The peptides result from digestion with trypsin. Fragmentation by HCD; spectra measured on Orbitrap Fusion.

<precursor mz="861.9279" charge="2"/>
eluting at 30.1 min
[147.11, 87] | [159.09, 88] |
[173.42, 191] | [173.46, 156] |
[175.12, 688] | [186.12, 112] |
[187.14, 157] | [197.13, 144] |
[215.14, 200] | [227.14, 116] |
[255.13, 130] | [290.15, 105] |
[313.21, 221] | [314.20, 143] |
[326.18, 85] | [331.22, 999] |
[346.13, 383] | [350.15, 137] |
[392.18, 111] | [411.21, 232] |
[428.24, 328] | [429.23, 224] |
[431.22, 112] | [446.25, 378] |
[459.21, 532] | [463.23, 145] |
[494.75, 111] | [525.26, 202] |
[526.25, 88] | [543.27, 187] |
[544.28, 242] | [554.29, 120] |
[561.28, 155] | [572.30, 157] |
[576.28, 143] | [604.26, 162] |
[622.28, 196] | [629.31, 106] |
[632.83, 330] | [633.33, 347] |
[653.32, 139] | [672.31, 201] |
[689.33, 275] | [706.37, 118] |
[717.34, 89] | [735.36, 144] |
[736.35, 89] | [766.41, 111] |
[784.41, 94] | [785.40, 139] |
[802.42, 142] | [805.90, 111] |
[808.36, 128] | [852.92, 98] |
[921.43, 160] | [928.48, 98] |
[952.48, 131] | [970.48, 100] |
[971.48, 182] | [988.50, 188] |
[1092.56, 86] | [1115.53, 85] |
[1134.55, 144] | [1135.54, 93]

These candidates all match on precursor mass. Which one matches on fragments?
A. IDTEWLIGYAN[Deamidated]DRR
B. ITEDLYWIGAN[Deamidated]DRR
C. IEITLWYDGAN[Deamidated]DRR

B, which is ITEDLYWIGAN[Deamidated]DRR. b and y ions that find a matching peak: 7 for A, 15 for B and 5 for C.

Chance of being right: 99%
Assigned peaks: {"y1+": 175.12, "y2+": 331.22, "y3+": 446.25, "y4+": 561.28, "y6+": 689.33, "y7+": 802.42, "y8+": 988.50, "y8++": 494.75, "y9++": 576.28, "y10++": 632.83, "b2+": 215.14, "b4+": 459.21, "b5+": 572.30, "b6+": 735.36, "b7+": 921.43, "y2-H2O+": 313.21, "y2-NH3+": 314.20, "y3-H2O+": 428.24, "y3-NH3+": 429.23, "y4-H2O+": 543.27, "y6-NH3+": 672.31, "y7-H2O+": 784.41, "y7-NH3+": 785.40, "y8-H2O+": 970.48, "y8-NH3+": 971.48, "y9-NH3+": 1134.55, "b2-H2O+": 197.13, "b5-H2O+": 554.29, "b6-H2O+": 717.34, "a2+": 187.14, "a4+": 431.22, "parent-H2O++": 852.92, "internal TED": 346.13, "internal YW": 350.15, "internal DLY": 392.18, "internal LYW": 463.23, "immonium W": 159.09, "y10++ M+1": 633.33}